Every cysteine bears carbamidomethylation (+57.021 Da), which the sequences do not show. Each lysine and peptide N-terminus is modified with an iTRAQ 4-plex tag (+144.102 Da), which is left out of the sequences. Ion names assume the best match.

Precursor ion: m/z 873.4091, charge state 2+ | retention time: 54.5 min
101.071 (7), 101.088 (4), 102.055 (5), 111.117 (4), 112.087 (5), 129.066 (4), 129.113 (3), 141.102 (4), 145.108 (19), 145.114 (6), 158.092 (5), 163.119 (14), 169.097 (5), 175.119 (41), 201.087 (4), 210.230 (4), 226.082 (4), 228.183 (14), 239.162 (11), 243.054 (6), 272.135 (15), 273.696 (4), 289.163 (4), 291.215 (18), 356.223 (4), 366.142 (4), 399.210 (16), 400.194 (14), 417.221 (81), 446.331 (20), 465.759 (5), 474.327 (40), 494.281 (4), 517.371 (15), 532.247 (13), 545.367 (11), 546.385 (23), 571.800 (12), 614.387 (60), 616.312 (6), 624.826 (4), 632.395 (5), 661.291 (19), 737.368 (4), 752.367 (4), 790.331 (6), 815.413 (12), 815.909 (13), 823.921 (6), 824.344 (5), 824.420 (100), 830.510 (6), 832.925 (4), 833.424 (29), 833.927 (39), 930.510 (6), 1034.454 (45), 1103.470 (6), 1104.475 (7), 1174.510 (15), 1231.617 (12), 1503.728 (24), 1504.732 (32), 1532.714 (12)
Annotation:
175.119 → y1 +R
289.163 → y2 +N
417.221 → y3 +Q
532.247 → y4 +D
661.291 → y5 +E
790.331 → y6 +E
1034.454 → y8 +PF
474.327 → b2 +GK
545.367 → b3 +A
158.092 → y1-NH3
272.135 → y2-NH3
399.210 → y3-H2O
400.194 → y3-NH3
1103.470 → y9-H3PO4
1174.510 → y10-H3PO4
614.387 → b4-H3PO4
494.281 → b7-H3PO4 2+
1231.617 → b9-H3PO4
616.312 → b9-H3PO4 2+
737.368 → b11-H3PO4 2+
446.331 → a2
517.371 → a3
824.420 → precursor-H3PO4 2+
101.071 → Q immonium
102.055 → E immonium
112.087 → R-NH3 immonium
129.113 → R immonium
145.108 → intact tag
1104.475 → y9-H3PO4 13C
Rank 1: GKAS(ph)PFEEDQNR (99%)
Precursor mass error: +0.6 ppm
Explained intensity: 63%
Backbone bonds with an ion: 9 of 11
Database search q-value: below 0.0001
Source protein: Pumilio homolog 2 (Pum2, Q80U58)
Taxon: Mus musculus

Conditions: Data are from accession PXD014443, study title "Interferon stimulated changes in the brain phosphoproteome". Derived from Mus musculus. The peptides result from digestion with trypsin. Tandem mass spectra were obtained on Q Exactive.